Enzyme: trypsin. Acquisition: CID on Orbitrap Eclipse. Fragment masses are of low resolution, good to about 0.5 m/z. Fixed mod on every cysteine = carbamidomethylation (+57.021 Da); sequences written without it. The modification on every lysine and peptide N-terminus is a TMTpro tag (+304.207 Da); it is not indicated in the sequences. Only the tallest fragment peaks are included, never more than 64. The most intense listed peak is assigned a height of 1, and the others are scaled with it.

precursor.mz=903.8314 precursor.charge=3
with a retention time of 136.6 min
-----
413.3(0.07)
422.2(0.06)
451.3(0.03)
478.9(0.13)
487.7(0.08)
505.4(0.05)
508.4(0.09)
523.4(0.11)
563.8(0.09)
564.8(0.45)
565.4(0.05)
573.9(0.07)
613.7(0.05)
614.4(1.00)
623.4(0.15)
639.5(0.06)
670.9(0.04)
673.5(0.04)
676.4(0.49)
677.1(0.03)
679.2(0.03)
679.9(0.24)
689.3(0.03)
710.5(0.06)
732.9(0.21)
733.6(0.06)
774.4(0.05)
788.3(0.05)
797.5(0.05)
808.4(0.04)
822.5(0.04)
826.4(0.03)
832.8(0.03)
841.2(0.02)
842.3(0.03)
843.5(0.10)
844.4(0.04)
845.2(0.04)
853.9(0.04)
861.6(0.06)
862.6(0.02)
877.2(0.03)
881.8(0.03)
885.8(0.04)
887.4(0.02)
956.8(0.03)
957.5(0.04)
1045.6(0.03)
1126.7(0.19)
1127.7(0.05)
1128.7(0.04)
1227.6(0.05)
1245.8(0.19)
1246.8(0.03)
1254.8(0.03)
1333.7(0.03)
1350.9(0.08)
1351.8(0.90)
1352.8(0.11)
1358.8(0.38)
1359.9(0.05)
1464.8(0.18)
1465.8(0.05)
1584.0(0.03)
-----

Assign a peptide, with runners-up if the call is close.
EAPATSIATVLPQPMTSAMGK
Posterior probability: 99%

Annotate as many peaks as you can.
{"y1": 451.3, "b2": 505.4, "y2": 508.4, "b8++": 523.4, "y8++": 563.8, "b10-H2O++": 614.4, "b10++": 623.4, "y3": 639.5, "b11-H2O++": 670.9, "b4": 673.5, "y10++": 676.4, "b11++": 679.9, "y4": 710.5, "y11++": 732.9, "b5": 774.4, "y5": 797.5, "b14++": 841.2, "b6-H2O": 843.5, "b6-H2O iso1": 844.4, "b6": 861.6, "b6 iso1": 862.6, "y8": 1126.7, "y8 iso1": 1127.7, "b10": 1245.8, "b10 iso1": 1246.8, "y9": 1254.8, "y10": 1351.8, "y10 iso1": 1352.8, "b11": 1358.8, "b11 iso1": 1359.9, "y11": 1464.8, "y11 iso1": 1465.8, "b13": 1584.0}

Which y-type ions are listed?
y1, y2, y3, y4, y5, y8, y9, y10 and y11.

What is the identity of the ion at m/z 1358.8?
The peak at m/z 1358.8 is the ion b11, which here means the first 11 residues (EAPATSIATVL), charge 1+.

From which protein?
Protein NEDD1 (NEDD1, Q8NHV4), residues 343 to 363.